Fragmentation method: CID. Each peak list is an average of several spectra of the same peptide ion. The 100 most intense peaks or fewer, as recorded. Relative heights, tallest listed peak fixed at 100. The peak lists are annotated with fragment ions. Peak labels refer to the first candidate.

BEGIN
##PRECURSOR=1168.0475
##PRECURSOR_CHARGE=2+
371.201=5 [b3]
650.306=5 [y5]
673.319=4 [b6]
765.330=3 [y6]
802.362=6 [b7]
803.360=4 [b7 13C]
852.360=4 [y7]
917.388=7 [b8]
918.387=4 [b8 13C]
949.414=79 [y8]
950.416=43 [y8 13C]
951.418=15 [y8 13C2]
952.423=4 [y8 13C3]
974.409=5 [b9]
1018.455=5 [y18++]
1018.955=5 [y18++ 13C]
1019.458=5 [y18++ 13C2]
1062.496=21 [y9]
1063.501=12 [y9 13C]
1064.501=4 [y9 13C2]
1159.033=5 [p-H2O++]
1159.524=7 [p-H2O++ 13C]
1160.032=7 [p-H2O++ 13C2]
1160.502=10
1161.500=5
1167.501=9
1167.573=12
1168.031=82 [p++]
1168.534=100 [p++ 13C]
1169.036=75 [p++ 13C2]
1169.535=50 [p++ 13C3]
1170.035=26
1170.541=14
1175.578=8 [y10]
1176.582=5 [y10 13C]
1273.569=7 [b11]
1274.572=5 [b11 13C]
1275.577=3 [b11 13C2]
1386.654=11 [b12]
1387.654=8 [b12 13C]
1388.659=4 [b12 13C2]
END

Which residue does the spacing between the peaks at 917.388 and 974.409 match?
A residue mass of 57.021, that of glycine (G), matches the observed gap of 57.021.

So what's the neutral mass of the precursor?
Multiplying (m/z − 1.00728) by 2 gives a neutral mass of 2334.080 Da.

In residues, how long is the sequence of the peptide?
The peptide is 20 residues long.

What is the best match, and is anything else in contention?
IWASTNEDGWLLPSDSETWK
Probability correct: 0.99

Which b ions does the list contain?
b3, b6, b7, b8, b9, b11 and b12.

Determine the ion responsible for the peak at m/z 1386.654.
m/z 1386.654 corresponds to b12, i.e. the first 12 residues (IWASTNEDGWLL), charge 1+.